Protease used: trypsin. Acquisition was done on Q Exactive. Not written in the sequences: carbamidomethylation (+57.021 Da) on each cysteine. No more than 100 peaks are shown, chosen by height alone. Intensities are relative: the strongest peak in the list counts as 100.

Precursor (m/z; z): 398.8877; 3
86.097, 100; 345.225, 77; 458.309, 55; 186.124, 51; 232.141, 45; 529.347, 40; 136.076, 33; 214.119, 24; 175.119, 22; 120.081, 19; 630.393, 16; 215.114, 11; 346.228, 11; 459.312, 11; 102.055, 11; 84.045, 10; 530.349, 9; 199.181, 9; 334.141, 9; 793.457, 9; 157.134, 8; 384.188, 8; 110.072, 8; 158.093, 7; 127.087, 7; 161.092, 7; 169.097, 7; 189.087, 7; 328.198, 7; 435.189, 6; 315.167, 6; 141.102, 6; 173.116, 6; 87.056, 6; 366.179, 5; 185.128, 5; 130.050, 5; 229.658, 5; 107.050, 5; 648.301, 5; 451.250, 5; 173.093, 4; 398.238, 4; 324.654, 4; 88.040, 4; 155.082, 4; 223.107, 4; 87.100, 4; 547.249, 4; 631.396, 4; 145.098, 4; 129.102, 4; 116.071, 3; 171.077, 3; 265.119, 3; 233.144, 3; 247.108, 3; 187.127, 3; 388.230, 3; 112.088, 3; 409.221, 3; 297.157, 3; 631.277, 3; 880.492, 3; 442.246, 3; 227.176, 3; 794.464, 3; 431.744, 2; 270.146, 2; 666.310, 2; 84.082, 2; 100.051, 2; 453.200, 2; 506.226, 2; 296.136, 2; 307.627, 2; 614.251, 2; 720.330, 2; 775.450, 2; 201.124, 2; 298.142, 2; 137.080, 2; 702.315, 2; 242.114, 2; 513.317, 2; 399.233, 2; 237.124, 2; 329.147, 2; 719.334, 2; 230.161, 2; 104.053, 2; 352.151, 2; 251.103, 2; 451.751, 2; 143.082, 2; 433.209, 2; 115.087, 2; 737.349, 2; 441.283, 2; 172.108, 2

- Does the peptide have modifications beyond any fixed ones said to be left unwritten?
  No, none to report.

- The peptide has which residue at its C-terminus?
  R, arginine.

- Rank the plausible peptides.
  NVTSYTALIGR
Match confidence: confident, 99%

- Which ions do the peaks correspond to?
  86.097 [imm L/I]; 345.225 [y3]; 458.309 [y4]; 186.124 [a2]; 232.141 [y2]; 529.347 [y5]; 136.076 [imm Y]; 214.119 [b2]; 175.119 [y1]; 630.393 [y6]; 215.114 [y2-NH3]; 346.228 [y3 13C]; 459.312 [y4 13C]; 530.349 [y5 13C]; 199.181 [internal LI-CO]; 334.141 [internal TSY-H2O]; 793.457 [y7]; 157.134 [internal AL-CO]; 384.188 [b4-H2O]; 158.093 [y1-NH3]; 161.092 [internal TS-CO]; 189.087 [internal TS]; 328.198 [y3-NH3]; 315.167 [b3]; 173.116 [y3 2+]; 87.056 [a1]; 185.128 [internal AL]; 229.658 [y4 2+]; 648.301 [b6-H2O]; 173.093 [internal TA]; 155.082 [internal TA-H2O]; 223.107 [internal SY-CO]; 87.100 [imm L/I 13C]; 547.249 [b5-H2O]; 631.396 [y6 13C]; 145.098 [internal TA-CO]; 171.077 [internal TS-H2O]; 265.119 [internal YT]; 233.144 [y2 13C]; 247.108 [internal YT-H2O]; 187.127 [a2 13C]; 388.230 [y7-H2O 2+]; 112.088 [imm R-NH3]; 297.157 [b3-H2O]; 880.492 [y8]; 227.176 [internal LI]; 794.464 [y7 13C]; 431.744 [y8-H2O 2+]; 666.310 [b6]; 453.200 [internal TSYT]; 775.450 [y7-H2O]; 201.124 [internal VT]; 298.142 [b3-NH3]; 137.080 [imm Y 13C]; 237.124 [internal YT-CO]; 719.334 [b7-H2O]; 230.161 [y4 2+ 13C]; 352.151 [internal TSY]; 251.103 [internal SY]; 737.349 [b7]; 441.283 [y4-NH3]

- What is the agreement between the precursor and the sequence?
  The m/z calculates to 398.8874, so the error is +0.7 ppm.